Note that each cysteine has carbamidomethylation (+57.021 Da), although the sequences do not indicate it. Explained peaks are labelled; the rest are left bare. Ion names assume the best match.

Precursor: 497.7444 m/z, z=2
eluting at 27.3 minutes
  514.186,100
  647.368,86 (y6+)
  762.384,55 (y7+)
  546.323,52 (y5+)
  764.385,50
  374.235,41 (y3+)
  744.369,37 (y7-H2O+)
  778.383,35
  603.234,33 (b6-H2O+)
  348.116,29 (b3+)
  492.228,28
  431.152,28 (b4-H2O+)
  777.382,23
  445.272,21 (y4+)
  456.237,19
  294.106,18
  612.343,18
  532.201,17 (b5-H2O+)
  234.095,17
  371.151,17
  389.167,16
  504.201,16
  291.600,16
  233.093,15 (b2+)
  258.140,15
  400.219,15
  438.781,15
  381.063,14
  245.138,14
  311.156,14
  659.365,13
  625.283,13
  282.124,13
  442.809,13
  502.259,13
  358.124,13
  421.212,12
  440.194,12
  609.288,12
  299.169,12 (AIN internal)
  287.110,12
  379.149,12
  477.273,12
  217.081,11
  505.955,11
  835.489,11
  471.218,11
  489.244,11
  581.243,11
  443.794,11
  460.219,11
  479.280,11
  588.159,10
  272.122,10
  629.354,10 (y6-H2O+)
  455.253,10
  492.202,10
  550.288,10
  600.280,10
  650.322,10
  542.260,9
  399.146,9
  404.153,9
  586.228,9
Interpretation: (fo)-GFDTTAINK
Confidence: probable
Modifications: formylation on the N-terminus
Chemical formula: C43H67N11O16
Monoisotopic mass: 993.4767 Da
Share of listed intensity explained: 35%
From protein: Rho guanine nucleotide exchange factor 7 (Arhgef7, O55043)
Residues: 83-91
Observed mass: 993.474 Da

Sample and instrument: The sample was prepared from Rattus norvegicus. Sample details: material: primary oligodendrocyte culture cells; treatment: anti-PAK1 immunoprecipitation; time: 4 days in vitro; extract: PAK1 immunoprecipitate, in-gel trypsin digest. Digestion was done with trypsin. Tandem mass spectra were obtained on timsTOF Pro.